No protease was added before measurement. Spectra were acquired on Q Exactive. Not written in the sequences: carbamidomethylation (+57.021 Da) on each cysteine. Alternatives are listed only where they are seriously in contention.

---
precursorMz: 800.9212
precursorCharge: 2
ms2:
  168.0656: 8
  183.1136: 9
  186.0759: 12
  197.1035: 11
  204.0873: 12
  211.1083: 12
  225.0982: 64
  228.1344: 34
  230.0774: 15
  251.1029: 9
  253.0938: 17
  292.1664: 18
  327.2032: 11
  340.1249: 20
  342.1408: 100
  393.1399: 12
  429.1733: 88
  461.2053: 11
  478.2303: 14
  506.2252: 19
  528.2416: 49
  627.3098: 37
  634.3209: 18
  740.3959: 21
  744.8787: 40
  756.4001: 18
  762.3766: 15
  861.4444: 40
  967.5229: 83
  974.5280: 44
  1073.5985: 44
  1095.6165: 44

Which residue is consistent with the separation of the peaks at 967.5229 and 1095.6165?
The observed gap, 128.0936, agrees with the residue mass of lysine (K), 128.0950.

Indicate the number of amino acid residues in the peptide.
Residues: 15.

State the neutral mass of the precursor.
1599.828 Da, calculated as (m/z − 1.00728) × 2.

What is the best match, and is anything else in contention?
INDYKGAVIVVSHDA
Match probability: 99%

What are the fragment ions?
mz,ion
197.1035,internal-SH-CO
211.1083,b(2)-NH3
225.0982,internal-SH
228.1344,b(2)
230.0774,internal-ND
253.0938,internal-HD
292.1664,internal-YK
340.1249,internal-SHD
342.1408,y(3)
393.1399,internal-NDY
429.1733,y(4)
478.2303,a(4)
506.2252,b(4)
528.2416,y(5)
627.3098,y(6)
634.3209,b(5)
740.3959,y(7)
756.4001,b(14)++
762.3766,b(7)
861.4444,b(8)
967.5229,y(10)
974.5280,b(9)
1073.5985,b(10)
1095.6165,y(11)